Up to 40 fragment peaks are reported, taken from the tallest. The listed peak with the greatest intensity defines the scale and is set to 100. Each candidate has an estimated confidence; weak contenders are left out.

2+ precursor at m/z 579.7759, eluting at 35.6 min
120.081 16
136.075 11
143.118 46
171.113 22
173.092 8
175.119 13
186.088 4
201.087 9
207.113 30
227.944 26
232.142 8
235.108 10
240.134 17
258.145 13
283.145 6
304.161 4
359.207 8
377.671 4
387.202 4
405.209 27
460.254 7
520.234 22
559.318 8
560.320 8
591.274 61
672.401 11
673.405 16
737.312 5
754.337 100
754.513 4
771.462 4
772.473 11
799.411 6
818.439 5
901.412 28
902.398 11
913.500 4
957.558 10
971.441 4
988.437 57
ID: GLSFYADTER
Certainty: 99%
Mods: none | Chemical formula: C51H75N13O18 | Error: +1.7 ppm | Matched intensity: 73% | Backbone bonds with an ion: 8 of 9 | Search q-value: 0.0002 | Protein match: Alpha-1-acid glycoprotein 1 (LOC101726398, A0AAX6QW93) | Residues: 141-150 | Taxon: Heterocephalus glaber
Peaks accounted for:
- immonium F, 120.08
- immonium Y, 136.08
- a2, 143.12
- b2, 171.11
- y1, 175.12
- SF-28 internal, 207.11
- SF internal, 235.11
- b3-18, 240.13
- b3, 258.15
- y2, 304.16
- y6^2, 377.67
- b4-18, 387.20
- b4, 405.21
- y4, 520.23
- y5, 591.27
- y6-17, 737.31
- b7, 754.34
- y7, 901.41
- y8, 988.44

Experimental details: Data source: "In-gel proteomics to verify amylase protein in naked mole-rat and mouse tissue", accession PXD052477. The study covers Mus musculus and Heterocephalus glaber. Conditions of this sample: extract: in-gel tryptic digest. The peptides come from proteins digested with trypsin. Recorded with HCD fragmentation (instrument: Orbitrap Exploris 480).